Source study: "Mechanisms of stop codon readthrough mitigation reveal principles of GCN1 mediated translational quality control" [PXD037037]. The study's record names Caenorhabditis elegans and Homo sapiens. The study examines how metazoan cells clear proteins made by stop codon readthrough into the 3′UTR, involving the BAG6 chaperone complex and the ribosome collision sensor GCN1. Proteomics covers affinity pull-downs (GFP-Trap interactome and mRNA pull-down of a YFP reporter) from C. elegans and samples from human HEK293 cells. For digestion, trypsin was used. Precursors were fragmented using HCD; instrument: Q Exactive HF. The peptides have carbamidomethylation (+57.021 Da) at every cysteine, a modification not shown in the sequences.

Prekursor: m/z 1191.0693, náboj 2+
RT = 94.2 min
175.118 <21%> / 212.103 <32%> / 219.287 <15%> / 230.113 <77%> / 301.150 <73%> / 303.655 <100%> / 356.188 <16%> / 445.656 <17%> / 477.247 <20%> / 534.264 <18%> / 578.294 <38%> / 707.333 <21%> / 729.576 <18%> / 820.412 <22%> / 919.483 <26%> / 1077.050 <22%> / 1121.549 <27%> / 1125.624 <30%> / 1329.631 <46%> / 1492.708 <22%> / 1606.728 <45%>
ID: TQAVDFINYHASDVLETSGWK
Certainty: 0.99
Mods: none
Molecular formula: C107H157N27O35
Calculated mass: 2380.1335 Da
Share of listed intensity explained: 64%
Neutral mass: 2380.124 Da
Fragment assignments: [(477.247, "y4"), (578.294, "y5"), (707.333, "y6"), (820.412, "y7"), (919.483, "y8"), (1121.549, "y10"), (1329.631, "y12"), (1492.708, "y13"), (1606.728, "y14"), (230.113, "b2"), (301.150, "b3"), (212.103, "b2-H2O")]